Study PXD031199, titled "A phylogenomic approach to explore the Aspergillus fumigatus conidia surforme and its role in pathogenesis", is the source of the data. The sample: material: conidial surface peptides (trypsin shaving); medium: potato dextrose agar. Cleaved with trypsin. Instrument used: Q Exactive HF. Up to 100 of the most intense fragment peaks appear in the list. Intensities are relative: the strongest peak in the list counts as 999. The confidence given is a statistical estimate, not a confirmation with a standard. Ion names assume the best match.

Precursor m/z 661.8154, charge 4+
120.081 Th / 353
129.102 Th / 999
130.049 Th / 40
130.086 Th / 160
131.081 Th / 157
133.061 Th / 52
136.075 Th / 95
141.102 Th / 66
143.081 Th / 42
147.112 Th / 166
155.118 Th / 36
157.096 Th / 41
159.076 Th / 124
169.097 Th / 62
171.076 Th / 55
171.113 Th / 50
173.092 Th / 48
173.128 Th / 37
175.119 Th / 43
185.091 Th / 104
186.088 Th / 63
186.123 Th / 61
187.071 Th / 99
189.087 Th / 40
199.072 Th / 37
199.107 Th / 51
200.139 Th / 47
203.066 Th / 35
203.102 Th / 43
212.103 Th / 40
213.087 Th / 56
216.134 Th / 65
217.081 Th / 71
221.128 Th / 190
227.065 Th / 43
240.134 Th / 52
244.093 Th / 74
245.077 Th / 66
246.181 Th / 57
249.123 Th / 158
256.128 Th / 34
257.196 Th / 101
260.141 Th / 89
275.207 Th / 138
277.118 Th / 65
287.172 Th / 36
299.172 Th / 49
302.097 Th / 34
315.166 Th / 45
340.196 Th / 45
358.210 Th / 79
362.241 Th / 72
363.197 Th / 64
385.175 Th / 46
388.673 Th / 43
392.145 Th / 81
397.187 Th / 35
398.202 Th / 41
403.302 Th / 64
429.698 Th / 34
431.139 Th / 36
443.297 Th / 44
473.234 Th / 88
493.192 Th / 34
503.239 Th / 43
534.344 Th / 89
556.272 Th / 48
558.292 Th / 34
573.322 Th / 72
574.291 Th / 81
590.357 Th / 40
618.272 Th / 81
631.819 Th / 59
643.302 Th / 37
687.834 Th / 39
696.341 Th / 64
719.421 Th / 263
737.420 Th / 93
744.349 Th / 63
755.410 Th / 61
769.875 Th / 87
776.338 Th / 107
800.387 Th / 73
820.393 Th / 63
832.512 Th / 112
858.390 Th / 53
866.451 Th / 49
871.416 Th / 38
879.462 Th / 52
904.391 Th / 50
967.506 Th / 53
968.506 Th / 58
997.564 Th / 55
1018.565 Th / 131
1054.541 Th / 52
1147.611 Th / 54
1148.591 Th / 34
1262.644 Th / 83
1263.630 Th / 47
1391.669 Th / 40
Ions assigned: 147.112 (y1); 275.207 (y2); 403.302 (y3); 534.344 (y4); 719.421 (y6); 832.512 (y7); 1018.565 (y9); 340.196 (y9^3); 1147.611 (y10); 1262.644 (y11); 631.819 (y11^2); 1391.669 (y12); 696.341 (y12^2); 769.875 (y13^2); 820.393 (y14^2); 159.076 (b2); 287.172 (b3); 358.210 (b4); 473.234 (b5); 574.291 (b6); 776.338 (b8); 388.673 (b8^2); 904.391 (b9); 129.102 (y1-18); 130.086 (y1-17); 257.196 (y2-18); 687.834 (y12-17^2); 556.272 (b6-18); 643.302 (b7-18); 618.272 (b12-18^2); 131.081 (a2); 299.172 (IGQ internal); 302.097 (DEG internal); 315.166 (KAD internal); 392.145 (FED internal); 431.139 (EDEG internal); 493.192 (TFED internal); 120.081 (F immonium)
Hits:
1) SAKADTSDQTTFEDEGEIGQMKKK, 99%
Mods: none
Formula: C109H178N30O44S
Calculated mass: 2643.2334 Da
Precursor error: -0.3 ppm
Intensity explained: 54%
Bond coverage: 19 of 23
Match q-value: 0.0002
Residues whose order the peaks leave open: S1-A2, S7-D8, G16-E17, G19-Q20